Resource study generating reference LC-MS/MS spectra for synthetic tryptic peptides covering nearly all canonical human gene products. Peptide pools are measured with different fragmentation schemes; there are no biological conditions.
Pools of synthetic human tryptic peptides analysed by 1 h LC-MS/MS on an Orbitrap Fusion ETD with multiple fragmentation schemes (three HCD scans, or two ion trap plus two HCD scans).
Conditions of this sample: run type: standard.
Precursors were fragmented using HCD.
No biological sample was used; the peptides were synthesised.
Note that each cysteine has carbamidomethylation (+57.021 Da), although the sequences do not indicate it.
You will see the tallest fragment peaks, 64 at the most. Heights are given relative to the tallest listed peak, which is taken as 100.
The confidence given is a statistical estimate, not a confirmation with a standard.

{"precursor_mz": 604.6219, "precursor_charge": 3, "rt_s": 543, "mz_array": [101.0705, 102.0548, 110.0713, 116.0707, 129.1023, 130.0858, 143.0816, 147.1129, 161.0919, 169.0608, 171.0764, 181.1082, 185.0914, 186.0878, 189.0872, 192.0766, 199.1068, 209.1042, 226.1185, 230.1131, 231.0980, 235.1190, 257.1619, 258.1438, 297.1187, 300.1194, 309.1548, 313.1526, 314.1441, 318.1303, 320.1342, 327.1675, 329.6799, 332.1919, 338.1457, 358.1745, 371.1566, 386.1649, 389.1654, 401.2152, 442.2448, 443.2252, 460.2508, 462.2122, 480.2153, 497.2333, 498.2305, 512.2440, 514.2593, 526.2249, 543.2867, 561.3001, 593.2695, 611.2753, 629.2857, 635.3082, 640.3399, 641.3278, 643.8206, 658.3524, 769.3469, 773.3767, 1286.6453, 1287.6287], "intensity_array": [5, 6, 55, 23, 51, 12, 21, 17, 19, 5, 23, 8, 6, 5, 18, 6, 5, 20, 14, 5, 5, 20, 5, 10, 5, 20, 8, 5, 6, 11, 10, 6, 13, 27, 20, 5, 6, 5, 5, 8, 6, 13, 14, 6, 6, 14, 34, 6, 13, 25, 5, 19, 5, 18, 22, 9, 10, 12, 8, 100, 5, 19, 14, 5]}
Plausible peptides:
1. STEAHPSSNKDPTQGQK (confident)
PTMs: none
Calculated monoisotopic mass: 1810.8446 Da
Explained intensity: 84%
Cleavages seen: 11 of 16
Neutral mass: 1810.844 Da
Fragment ions: 101.0705 -> imm(Q), 102.0548 -> imm(E), 110.0713 -> imm(H), 129.1023 -> y1-18, 130.0858 -> y1-17, 147.1129 -> y1, 161.0919 -> a2, 171.0764 -> b2-18, 181.1082 -> internal-AH-28, 185.0914 -> internal-PS, 186.0878 -> internal-QG, 189.0872 -> b2, 199.1068 -> internal-PT, 209.1042 -> internal-AH, 230.1131 -> internal-TQ, 231.0980 -> internal-TE, 235.1190 -> internal-HP, 257.1619 -> y2-18, 258.1438 -> y2-17, 300.1194 -> b3-18, 309.1548 -> internal-PTQ-18, 314.1441 -> internal-QGQ, 318.1303 -> b3, 320.1342 -> internal-EAH-18, 327.1675 -> internal-PTQ, 329.6799 -> y6^2, 332.1919 -> y3, 338.1457 -> internal-EAH, 358.1745 -> internal-NKD, 371.1566 -> b4-18, 386.1649 -> internal-PSSN, 389.1654 -> b4, 443.2252 -> y4-17, 460.2508 -> y4, 498.2305 -> a5, 512.2440 -> internal-PTQGQ, 514.2593 -> internal-PSSNK, 526.2249 -> b5, 543.2867 -> y5-18, 561.3001 -> y5, 629.2857 -> internal-PSSNKD, 635.3082 -> y12-17^2, 640.3399 -> y6-18, 641.3278 -> y6-17, 643.8206 -> y12^2, 658.3524 -> y6, 769.3469 -> b15^2, 773.3767 -> y7, 1286.6453 -> y12